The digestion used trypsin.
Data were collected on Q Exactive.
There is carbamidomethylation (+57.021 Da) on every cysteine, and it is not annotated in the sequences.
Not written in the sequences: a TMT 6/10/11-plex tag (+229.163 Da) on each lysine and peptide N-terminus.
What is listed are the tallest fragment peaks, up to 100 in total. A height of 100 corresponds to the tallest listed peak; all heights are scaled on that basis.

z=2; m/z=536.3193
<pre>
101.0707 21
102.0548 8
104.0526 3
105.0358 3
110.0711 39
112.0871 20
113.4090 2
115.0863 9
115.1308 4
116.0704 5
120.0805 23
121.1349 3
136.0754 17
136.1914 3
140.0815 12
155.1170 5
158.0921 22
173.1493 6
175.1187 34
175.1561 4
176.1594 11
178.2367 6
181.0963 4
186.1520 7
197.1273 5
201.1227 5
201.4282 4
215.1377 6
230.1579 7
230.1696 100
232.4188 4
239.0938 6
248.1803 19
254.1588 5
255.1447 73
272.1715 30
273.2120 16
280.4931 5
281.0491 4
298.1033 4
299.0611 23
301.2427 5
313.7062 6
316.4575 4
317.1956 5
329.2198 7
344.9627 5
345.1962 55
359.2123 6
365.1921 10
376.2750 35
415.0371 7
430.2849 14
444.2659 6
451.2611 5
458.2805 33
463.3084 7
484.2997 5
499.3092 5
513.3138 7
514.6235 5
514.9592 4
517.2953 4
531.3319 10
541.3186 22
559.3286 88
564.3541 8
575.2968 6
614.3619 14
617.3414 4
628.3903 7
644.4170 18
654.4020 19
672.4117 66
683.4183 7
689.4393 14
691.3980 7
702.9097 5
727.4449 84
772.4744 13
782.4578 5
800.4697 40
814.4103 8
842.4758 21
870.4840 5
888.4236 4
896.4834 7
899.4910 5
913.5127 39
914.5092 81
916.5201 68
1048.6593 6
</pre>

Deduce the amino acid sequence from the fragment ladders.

The uncharged mass of the precursor at m/z 536.3193 (2+) is 1070.624 Da.

Stepping through the y ions from the C-terminus, beginning from water plus a proton (19.018):
y1 175.1187: +156.1009 = R
y2 272.1715: +97.0528 = P
y4 513.3138: +241.1423 = a gap (could be L/I + Q, in either order)
y5 614.3619: +101.0481 = T
y6 727.4449: +113.0830 = L/I
Between the last y ion and the whole peptide (MH+): 344.19 = D with the terminal +229.16

Reading the b ions from the N-terminus, with a proton (1.007) as the start:
b1 345.1962: +344.1889 = D with the terminal +229.16
b2 458.2805: +113.0843 = L/I
b3 559.3286: +101.0481 = T
b4 672.4117: +113.0831 = L/I
b5 800.4697: +128.0580 = Q
Step from the last b ion to MH+ less water: 253.15 = a gap (could be P + R, in either order)

The spectrum matches DLTLQPR, whose calculated mass is 1070.629 Da. Caveat: nothing in these steps tells L from I.

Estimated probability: 0.98
Fragment matches: 101.0707 Imm-Q | 112.0871 Imm-R-NH3 | 158.0921 y1-NH3 | 175.1187 y1 | 197.1273 int. LT-H2O | 215.1377 int. LT | 230.1696 tag ion | 254.1588 y2-H2O | 255.1447 y2-NH3 | 272.1715 y2 | 345.1962 b1 | 430.2849 a2 | 458.2805 b2 | 513.3138 y4 | 531.3319 a3 | 541.3186 b3-H2O | 559.3286 b3 | 614.3619 y5 | 644.4170 a4 | 654.4020 b4-H2O | 672.4117 b4 | 727.4449 y6 | 772.4744 a5 | 782.4578 b5-H2O | 800.4697 b5